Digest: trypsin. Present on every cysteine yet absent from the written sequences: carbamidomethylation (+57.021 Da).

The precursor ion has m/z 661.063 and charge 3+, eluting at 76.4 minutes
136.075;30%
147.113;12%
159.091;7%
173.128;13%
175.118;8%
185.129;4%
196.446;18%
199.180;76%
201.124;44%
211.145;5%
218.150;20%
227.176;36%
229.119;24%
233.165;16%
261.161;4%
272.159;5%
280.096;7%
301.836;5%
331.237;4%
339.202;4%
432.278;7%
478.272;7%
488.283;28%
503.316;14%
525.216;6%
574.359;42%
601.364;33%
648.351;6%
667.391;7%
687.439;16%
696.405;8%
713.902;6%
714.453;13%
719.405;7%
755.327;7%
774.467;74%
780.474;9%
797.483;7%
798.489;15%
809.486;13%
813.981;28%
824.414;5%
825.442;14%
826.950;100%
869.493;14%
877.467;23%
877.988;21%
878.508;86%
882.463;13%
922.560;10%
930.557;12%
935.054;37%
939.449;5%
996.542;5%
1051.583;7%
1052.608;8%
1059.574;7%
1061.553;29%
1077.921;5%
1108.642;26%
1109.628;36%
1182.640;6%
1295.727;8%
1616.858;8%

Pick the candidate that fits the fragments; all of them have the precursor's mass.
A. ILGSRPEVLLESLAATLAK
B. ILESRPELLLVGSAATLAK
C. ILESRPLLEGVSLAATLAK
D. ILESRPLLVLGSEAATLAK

Answer: C (ILESRPLLEGVSLAATLAK).

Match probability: 0.99
Fragment annotation: y1 147.113; a2 199.180; y2-NH3 201.124; y2 218.150; b2 227.176; internal-SLA 272.159; y3 331.237; y4 432.278; y5 503.316; y6 574.359; y7 687.439; b6 696.405; y8 774.467; b7 809.486; y17-NH3++ 869.493; y17++ 877.988; b8 922.560; y10 930.557; b10 1108.642